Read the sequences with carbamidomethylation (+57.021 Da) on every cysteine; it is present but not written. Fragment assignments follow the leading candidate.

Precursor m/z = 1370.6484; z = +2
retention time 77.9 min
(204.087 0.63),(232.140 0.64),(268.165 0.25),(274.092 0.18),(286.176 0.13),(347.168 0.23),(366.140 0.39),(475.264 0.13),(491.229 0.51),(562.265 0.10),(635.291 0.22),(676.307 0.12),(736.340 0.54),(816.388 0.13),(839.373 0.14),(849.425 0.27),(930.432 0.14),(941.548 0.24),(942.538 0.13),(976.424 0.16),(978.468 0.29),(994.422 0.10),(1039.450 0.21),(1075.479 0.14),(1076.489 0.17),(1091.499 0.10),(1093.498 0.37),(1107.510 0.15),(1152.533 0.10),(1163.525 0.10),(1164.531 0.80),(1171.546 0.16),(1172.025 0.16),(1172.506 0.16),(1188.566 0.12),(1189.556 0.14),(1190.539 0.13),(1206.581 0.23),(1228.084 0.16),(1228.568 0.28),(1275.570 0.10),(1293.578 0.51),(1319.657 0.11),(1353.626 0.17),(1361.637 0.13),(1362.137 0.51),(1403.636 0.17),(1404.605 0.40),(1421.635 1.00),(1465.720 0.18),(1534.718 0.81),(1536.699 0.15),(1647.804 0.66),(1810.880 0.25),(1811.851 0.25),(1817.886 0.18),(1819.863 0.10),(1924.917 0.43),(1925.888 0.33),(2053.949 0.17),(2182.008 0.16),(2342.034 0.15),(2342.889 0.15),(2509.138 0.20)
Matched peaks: 232.140 (y(2)); 347.168 (y(3)); 475.264 (y(4)); 635.291 (y(5)); 736.340 (y(6)); 849.425 (y(7)); 978.468 (y(8)); 1107.510 (y(9)); 1164.531 (y(10)); 1293.578 (y(11)); 1421.635 (y(12)); 1534.718 (y(13)); 1647.804 (y(14)); 1810.880 (y(15)); 1924.917 (y(16)); 2053.949 (y(17)); 2182.008 (y(18)); 1091.499 (y(18) 2+); 2342.034 (y(19)); 286.176 (b(3)); 816.388 (b(7)); 930.432 (b(8)); 1093.498 (b(9)); 1206.581 (b(10)); 1319.657 (b(11)); 2509.138 (b(21)); 1275.570 (y(11)-H2O); 1403.636 (y(12)-H2O); 1404.605 (y(12)-NH3); 268.165 (b(3)-H2O); 1075.479 (b(9)-H2O); 1188.566 (b(10)-H2O); 1189.556 (b(10)-NH3); 1361.637 (prec-H2O 2+); 1362.137 (prec-NH3 2+); 1076.489 (b(9)-H2O 13C)
ID: VSVLCQENYLIQEGEEITCKDGR - very strong
Chemical formula: C114H186N32O42S2
Bonds covered: 19 of 22
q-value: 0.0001
Protein match: Complement factor H (CFH, P08603)
Residues: 835-857
Taxon: Homo sapiens
Observed mass: 2739.282 Da

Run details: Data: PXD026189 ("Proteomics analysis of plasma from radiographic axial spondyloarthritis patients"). Organism of origin: Homo sapiens. Recorded for this sample: material: depleted plasma; treatment: adalimumab; clinical group: axial spondyloarthritis, responder. Enzyme: trypsin. The instrument used was Q Exactive HF.